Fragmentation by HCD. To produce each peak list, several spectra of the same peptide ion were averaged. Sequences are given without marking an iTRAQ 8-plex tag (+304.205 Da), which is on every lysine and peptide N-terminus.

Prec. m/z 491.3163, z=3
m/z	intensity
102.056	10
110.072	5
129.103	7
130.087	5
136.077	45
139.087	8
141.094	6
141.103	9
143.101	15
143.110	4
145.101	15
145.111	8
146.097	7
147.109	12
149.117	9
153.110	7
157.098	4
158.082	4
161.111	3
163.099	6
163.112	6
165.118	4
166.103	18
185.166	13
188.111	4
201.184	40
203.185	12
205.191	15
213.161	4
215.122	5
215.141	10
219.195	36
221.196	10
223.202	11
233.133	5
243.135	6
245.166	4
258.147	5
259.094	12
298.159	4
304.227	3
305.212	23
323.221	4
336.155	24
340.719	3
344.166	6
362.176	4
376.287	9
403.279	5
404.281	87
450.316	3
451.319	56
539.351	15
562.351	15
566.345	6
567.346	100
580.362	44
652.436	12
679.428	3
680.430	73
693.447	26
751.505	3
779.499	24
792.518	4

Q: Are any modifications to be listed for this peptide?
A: No modifications to list.

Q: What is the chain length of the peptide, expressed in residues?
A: 7 amino acid residues.

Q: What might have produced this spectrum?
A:
1) VYLVIEK: 99%

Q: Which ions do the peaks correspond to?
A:
- imm E, 102.056
- imm Y, 136.077
- internal-LV-28, 185.166
- internal-LV, 213.161
- internal-IE-28, 215.141
- internal-IE, 243.135
- cleaved tag, 305.212
- a1, 376.287
- b1, 404.281
- y1, 451.319
- a2, 539.351
- y2-18, 562.351
- b2, 567.346
- y2, 580.362
- a3, 652.436
- b3, 680.430
- y3, 693.447
- a4, 751.505
- b4, 779.499
- y4, 792.518

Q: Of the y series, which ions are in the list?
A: y1, y2, y3 and y4.

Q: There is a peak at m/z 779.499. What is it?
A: The ion b4 accounts for m/z 779.499: the first 4 residues (VYLV), charge 1+.

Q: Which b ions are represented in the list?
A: b1, b2, b3 and b4.

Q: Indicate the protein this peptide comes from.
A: Biosynthetic arginine decarboxylase (speA, P21170), residues 193 to 199.